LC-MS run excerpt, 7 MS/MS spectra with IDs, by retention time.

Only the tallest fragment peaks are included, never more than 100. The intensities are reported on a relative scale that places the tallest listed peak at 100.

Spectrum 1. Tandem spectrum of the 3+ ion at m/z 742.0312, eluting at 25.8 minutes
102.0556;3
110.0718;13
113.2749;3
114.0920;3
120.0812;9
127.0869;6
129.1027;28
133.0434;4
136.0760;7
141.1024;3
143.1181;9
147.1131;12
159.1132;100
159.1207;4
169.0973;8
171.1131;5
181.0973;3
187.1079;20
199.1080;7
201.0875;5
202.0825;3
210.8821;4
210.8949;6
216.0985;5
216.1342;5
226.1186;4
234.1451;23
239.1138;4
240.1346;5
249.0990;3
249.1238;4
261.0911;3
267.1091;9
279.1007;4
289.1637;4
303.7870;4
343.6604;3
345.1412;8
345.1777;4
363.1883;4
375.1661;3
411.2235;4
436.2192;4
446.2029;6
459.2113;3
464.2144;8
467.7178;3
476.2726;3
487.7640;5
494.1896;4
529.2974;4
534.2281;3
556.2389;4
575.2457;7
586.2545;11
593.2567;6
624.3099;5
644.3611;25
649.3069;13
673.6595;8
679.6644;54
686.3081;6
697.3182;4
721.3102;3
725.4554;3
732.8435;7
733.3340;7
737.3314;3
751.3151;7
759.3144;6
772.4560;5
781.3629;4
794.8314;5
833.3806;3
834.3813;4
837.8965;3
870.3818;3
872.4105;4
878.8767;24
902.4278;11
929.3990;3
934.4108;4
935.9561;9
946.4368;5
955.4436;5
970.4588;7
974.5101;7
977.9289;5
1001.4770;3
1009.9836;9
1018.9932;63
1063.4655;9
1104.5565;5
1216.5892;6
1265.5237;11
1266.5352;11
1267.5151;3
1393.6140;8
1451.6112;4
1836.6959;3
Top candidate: SVPSTREDFTESDKPAIESK as its M+1 isotope
Chance of being right: 99%
Bond coverage: 10 of 19
Ion assignments:
- imm E, 102.0556
- imm F, 120.0812
- y1-H2O, 129.1027
- y1, 147.1131
- a2, 159.1132
- b2-H2O, 169.0973
- b2, 187.1079
- y2-H2O, 216.1342
- y2, 234.1451
- y3-H2O, 345.1777
- y3, 363.1883
- int(PAIE), 411.2235
- y4, 476.2726
- y9 2+, 487.7640
- y5-H2O, 529.2974
- y6, 644.3611
- y18 3+, 679.6644
- int(PSTRED), 686.3081
- y7, 772.4560
- b14-H2O 2+, 781.3629
- b8, 872.4105
- y17 2+, 970.4588
- y9, 974.5101
- b9-H2O, 1001.4770
- y18-H2O 2+, 1009.9836
- y18 2+, 1018.9932

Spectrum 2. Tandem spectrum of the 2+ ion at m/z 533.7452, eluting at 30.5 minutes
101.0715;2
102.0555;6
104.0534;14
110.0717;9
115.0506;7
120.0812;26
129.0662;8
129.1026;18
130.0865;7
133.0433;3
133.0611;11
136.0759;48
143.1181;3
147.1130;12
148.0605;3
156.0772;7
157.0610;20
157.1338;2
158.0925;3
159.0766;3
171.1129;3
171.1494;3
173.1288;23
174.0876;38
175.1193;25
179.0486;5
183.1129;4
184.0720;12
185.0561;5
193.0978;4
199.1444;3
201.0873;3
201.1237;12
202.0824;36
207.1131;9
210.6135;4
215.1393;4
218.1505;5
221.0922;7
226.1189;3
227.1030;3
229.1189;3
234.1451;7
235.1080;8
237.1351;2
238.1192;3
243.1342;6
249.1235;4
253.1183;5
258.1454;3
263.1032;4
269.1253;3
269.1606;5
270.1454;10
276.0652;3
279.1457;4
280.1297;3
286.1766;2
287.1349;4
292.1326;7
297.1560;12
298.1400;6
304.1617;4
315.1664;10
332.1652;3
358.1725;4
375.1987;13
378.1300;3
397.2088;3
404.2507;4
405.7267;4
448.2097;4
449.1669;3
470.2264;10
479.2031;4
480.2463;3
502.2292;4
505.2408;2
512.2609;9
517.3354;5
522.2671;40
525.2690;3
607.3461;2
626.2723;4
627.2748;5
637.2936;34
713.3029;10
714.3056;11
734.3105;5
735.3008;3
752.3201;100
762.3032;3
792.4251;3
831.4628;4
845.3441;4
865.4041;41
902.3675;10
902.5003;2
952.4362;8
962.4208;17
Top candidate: NSIDDFAER
Chance of being right: 99%
Precursor mass error: +2.9 ppm | Bond coverage: 8 of 8
Ion assignments:
- imm E, 102.0555
- imm F, 120.0812
- y1-NH3, 158.0925
- int(SI-CO), 173.1288
- a2, 174.0876
- y1, 175.1193
- int(SI-H2O), 183.1129
- b2-H2O, 184.0720
- b2-NH3, 185.0561
- int(AE), 201.0873
- int(SI), 201.1237
- b2, 202.0824
- int(ID), 229.1189
- int(DF-CO), 235.1080
- int(DF), 263.1032
- y2-NH3, 287.1349
- b3-H2O, 297.1560
- b3-NH3, 298.1400
- y2, 304.1617
- b3, 315.1664
- y3-NH3, 358.1725
- y3, 375.1987
- int(DDF), 378.1300
- int(DDFA), 449.1669
- y4-NH3, 505.2408
- y4, 522.2671
- y5, 637.2936
- y6-H2O, 734.3105
- y6-NH3, 735.3008
- y6, 752.3201
- y7, 865.4041
- y8, 952.4362

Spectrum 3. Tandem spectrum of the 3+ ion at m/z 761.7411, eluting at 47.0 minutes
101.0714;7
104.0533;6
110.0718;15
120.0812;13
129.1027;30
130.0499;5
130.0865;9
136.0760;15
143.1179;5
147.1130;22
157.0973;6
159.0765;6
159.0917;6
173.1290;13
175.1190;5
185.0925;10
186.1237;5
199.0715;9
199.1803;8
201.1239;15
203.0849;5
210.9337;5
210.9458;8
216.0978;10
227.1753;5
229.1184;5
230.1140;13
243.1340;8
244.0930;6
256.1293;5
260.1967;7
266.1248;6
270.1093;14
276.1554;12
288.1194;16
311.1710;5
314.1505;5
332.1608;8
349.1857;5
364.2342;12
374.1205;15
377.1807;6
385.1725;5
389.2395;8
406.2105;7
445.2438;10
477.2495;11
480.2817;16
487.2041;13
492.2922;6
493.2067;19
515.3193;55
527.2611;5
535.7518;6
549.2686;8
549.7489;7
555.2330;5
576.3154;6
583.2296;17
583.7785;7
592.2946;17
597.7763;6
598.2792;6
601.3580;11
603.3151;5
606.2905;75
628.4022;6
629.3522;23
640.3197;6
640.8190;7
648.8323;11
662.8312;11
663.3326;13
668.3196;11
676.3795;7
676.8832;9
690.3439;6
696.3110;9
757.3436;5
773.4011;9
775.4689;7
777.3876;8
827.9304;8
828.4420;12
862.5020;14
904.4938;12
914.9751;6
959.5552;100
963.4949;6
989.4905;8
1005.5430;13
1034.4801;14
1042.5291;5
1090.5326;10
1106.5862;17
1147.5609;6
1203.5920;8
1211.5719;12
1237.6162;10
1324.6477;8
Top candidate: ILHQHPPC[Carbamidomethyl]NNIPSFLPASLK
Chance of being right: 99%
Precursor mass error: +0.9 ppm | Bond coverage: 13 of 19
Ion assignments:
- imm Q, 101.0714
- imm H, 110.0718
- imm F, 120.0812
- y1-H2O, 129.1027
- y1-NH3, 130.0865
- y1, 147.1130
- int(PS-CO), 157.0973
- int(AS), 159.0765
- int(PS), 185.0925
- a2, 199.1803
- y4-NH3 2+, 201.1239
- b2, 227.1753
- int(PAS), 256.1293
- y2, 260.1967
- int(HQ), 266.1248
- int(PSF-H2O), 314.1505
- int(PSF), 332.1608
- b3, 364.2342
- int(IPSF), 445.2438
- y9 2+, 480.2817
- b4, 492.2922
- y5, 515.3193
- b9 2+, 549.2686
- int(PPC[Carbamidomethyl]NN), 583.2296
- b10-NH3 2+, 597.7763
- b10-NH3 2+ M+1, 598.2792
- a5, 601.3580
- b10 2+, 606.2905
- y6, 628.4022
- b5, 629.3522
- b11 2+, 662.8312
- b11 2+ M+1, 663.3326
- int(PPC[Carbamidomethyl]NNI), 696.3110
- y7, 775.4689
- y15 2+, 827.9304
- y8, 862.5020
- y9, 959.5552
- b10, 1211.5719
- b11, 1324.6477

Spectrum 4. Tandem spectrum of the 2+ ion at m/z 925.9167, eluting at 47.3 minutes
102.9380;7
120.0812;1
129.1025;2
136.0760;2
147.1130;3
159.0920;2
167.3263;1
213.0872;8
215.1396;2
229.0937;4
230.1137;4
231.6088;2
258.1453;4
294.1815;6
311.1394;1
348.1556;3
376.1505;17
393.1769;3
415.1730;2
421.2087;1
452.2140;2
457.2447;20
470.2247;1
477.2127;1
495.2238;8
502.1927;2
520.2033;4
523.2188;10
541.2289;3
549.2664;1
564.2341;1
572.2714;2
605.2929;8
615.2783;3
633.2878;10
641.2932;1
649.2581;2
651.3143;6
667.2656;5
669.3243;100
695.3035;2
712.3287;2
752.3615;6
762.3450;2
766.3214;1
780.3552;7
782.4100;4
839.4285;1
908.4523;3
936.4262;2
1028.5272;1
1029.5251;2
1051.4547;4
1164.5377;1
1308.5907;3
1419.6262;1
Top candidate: NNWQGSLDGLVC[Carbamidomethyl]EC[Carbamidomethyl]AK
Chance of being right: 90%
Precursor mass error: +5.5 ppm | Bond coverage: 8 of 15
Ion assignments:
- y1-H2O, 129.1025
- y1, 147.1130
- imm W, 159.0920
- b2, 229.0937
- b3, 415.1730
- y6, 766.3214
- y8, 936.4262
- y9, 1051.4547
- y10, 1164.5377
- y12, 1308.5907
- y13-NH3, 1419.6262

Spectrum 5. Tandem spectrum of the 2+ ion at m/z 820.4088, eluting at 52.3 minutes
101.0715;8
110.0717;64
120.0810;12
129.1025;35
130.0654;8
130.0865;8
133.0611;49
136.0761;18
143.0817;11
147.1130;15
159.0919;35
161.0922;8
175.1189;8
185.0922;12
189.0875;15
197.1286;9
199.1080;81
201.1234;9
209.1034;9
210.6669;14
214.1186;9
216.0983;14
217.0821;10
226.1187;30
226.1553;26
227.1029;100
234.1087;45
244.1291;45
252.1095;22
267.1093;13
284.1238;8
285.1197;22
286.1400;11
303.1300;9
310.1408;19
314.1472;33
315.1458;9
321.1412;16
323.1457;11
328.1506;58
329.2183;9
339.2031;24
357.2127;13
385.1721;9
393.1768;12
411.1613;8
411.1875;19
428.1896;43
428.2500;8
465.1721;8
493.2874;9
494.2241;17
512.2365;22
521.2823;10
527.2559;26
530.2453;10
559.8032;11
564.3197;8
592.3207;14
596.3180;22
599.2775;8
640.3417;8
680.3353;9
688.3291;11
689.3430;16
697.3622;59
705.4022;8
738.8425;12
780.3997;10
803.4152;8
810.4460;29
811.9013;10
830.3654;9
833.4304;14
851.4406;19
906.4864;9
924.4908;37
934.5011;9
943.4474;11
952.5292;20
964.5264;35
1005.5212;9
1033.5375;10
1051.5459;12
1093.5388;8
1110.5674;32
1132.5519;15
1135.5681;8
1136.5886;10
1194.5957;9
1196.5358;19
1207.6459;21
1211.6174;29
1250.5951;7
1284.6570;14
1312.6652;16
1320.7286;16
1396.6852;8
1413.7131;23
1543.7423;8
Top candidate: PETTTWNIGLVNHAS
Chance of being right: 99%
Precursor mass error: +1.7 ppm | Bond coverage: 11 of 14
Ion assignments:
- imm H, 110.0717
- imm W, 159.0919
- a2, 199.1080
- int(HA), 209.1034
- int(VN), 214.1186
- b2, 227.1029
- int(NH), 252.1095
- b3-H2O, 310.1408
- y3, 314.1472
- int(NHA), 323.1457
- b3, 328.1506
- y4-NH3, 411.1613
- b4-H2O, 411.1875
- y4, 428.1896
- b5-H2O, 512.2365
- y5, 527.2559
- b5, 530.2453
- y6, 640.3417
- y7-NH3, 680.3353
- y7, 697.3622
- y8, 810.4460
- precursor-NH3 2+, 811.9013
- b7, 830.3654
- y9-H2O, 906.4864
- y9, 924.4908
- b8, 943.4474
- y10-NH3, 1093.5388
- y10, 1110.5674
- y11, 1211.6174
- y12, 1312.6652
- y13-NH3, 1396.6852
- y13, 1413.7131

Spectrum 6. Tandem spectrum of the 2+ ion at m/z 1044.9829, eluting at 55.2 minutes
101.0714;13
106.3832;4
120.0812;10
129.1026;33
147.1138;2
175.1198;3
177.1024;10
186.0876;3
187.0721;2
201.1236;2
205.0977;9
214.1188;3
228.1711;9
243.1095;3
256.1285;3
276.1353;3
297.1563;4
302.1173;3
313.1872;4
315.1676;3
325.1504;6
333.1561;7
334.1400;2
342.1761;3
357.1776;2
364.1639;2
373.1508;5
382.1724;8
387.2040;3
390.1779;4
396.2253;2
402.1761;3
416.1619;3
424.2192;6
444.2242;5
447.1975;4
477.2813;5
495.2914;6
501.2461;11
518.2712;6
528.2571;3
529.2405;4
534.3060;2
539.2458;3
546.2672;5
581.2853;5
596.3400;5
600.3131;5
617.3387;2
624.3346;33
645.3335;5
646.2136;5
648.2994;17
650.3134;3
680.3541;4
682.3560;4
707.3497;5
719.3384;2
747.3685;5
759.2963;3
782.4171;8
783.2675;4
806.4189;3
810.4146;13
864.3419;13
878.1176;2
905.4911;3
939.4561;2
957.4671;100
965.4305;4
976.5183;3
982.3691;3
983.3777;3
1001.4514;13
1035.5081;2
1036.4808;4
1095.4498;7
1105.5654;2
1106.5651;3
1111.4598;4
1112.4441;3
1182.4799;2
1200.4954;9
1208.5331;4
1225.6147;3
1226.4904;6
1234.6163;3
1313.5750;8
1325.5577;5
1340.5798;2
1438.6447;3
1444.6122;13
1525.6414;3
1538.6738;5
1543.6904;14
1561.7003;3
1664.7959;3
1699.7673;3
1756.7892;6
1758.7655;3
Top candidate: GFQGGVVMLAQHPSC[Carbamidomethyl]ADDIS
Chance of being right: 90%
Precursor mass error: +5.2 ppm | Bond coverage: 9 of 19
Ion assignments:
- imm Q, 101.0714
- imm F, 120.0812
- a2, 177.1024
- y2-H2O, 201.1236
- b2, 205.0977
- int(GGV), 214.1188
- int(QGG), 243.1095
- int(LAQ), 313.1872
- b3, 333.1561
- int(QGGV), 342.1761
- b4-NH3, 373.1508
- int(GVVM), 387.2040
- b4, 390.1779
- int(PSC[Carbamidomethyl]A), 416.1619
- int(MLAQ), 444.2242
- b5, 447.1975
- a6, 518.2712
- b6-H2O, 528.2571
- b6-NH3, 529.2405
- b6, 546.2672
- a7, 617.3387
- b7, 645.3335
- int(PSC[Carbamidomethyl]ADD), 646.2136
- y8, 864.3419
- y9-H2O, 983.3777
- y10-H2O, 1111.4598
- y10-NH3, 1112.4441
- y11-H2O, 1182.4799
- y11, 1200.4954
- b12, 1225.6147
- y12, 1313.5750
- y13, 1444.6122
- y14, 1543.6904
- y16, 1699.7673
- y17, 1756.7892

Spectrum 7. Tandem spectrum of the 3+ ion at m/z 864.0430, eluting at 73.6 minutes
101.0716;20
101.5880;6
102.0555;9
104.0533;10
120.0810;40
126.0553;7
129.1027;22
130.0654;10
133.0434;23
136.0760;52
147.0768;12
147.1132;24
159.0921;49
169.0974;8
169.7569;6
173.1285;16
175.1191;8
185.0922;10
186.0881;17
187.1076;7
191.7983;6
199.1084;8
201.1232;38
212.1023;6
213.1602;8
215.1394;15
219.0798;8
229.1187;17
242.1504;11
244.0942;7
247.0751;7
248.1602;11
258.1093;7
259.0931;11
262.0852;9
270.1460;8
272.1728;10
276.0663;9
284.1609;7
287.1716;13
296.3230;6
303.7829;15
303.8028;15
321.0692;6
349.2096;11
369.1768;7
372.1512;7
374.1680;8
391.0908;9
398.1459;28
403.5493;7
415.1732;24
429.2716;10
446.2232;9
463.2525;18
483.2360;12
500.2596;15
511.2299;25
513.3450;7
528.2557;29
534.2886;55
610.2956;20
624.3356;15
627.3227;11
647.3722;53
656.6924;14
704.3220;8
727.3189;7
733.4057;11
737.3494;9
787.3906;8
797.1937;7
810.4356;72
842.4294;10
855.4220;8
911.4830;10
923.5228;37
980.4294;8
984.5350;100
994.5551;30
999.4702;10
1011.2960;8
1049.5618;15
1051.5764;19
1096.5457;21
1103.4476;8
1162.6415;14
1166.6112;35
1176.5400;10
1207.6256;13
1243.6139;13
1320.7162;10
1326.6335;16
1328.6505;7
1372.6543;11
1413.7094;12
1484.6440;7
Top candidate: GNWGIVDMDDC[Carbamidomethyl]C[Carbamidomethyl]N[Deamidated]GALYLANTTK as its M+1 isotope
Chance of being right: 90%
Bond coverage: 16 of 22
Ion assignments:
- imm M, 104.0533
- y1-H2O, 129.1027
- imm C(cam), 133.0434
- imm Y, 136.0760
- y1, 147.1132
- imm W, 159.0921
- int(AN), 186.0881
- int(IV), 213.1602
- int(DM-CO), 219.0798
- int(GAL), 242.1504
- int(N[Deamidated]GA), 244.0942
- int(DM), 247.0751
- y2, 248.1602
- int(DC[Carbamidomethyl]), 276.0663
- int(C[Carbamidomethyl]C[Carbamidomethyl]), 321.0692
- y3, 349.2096
- int(DDC[Carbamidomethyl]), 391.0908
- b4-NH3, 398.1459
- b4, 415.1732
- y4-NH3, 446.2232
- y4, 463.2525
- a5, 500.2596
- b5-NH3, 511.2299
- b5, 528.2557
- y5, 534.2886
- b6-NH3, 610.2956
- b6, 627.3227
- y6, 647.3722
- y7, 810.4356
- y8, 923.5228
- y9, 994.5551
- y10, 1051.5764
- b10, 1103.4476
- y11, 1166.6112
- y12, 1326.6335

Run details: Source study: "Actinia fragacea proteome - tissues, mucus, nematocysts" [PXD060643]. The sample was obtained from Actinia fragacea. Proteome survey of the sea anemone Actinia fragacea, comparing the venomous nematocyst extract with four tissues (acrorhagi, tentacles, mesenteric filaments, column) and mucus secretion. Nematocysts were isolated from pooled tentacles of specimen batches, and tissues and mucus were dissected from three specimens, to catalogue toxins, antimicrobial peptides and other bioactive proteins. Recorded for this sample: extract: SDT buffer protein extract, trypsin digest. Cleavage enzyme: trypsin. Fragmentation: HCD; instrument: Q Exactive HF.